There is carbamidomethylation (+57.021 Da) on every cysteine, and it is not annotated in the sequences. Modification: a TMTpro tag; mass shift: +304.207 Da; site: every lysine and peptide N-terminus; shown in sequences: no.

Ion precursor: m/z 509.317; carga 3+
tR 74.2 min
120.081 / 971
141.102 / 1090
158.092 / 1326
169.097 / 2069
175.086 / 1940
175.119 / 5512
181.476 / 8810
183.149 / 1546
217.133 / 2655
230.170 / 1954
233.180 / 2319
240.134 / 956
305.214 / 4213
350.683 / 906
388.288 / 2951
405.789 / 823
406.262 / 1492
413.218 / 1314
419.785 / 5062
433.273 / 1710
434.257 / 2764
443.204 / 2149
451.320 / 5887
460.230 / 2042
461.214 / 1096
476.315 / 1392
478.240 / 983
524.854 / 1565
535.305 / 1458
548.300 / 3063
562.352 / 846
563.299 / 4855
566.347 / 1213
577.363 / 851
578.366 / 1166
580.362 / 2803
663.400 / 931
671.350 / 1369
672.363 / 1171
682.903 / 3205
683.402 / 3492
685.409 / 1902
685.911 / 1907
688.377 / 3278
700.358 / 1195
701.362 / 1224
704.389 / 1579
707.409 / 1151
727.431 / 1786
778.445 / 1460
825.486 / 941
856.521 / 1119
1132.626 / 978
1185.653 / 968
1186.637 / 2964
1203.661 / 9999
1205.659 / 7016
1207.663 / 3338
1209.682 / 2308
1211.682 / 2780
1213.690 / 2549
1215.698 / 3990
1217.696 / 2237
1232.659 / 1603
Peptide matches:
1. TKPIW[Oxidation]TR (tentative, 50%)
2. none of these (tentative, 50%)
Precursor neutral mass: 1524.929 Da
Matched peaks: 158.092 -> y1-NH3; 175.119 -> y1; 305.214 -> intact tag; 406.262 -> b1; 419.785 -> b2²⁺; 460.230 -> y3-H2O; 461.214 -> y3-NH3; 478.240 -> y3; 524.854 -> b4²⁺; 671.350 -> y5-NH3; 688.377 -> y5

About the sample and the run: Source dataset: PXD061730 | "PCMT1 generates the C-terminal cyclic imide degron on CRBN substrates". The study covers Homo sapiens and Mus musculus. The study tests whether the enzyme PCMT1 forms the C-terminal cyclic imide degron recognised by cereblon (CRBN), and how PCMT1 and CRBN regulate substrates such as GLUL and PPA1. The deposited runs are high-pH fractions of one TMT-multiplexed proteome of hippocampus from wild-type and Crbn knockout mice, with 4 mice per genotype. The peptides come from proteins digested with trypsin. MS/MS on Orbitrap Eclipse, fragmentation by HCD.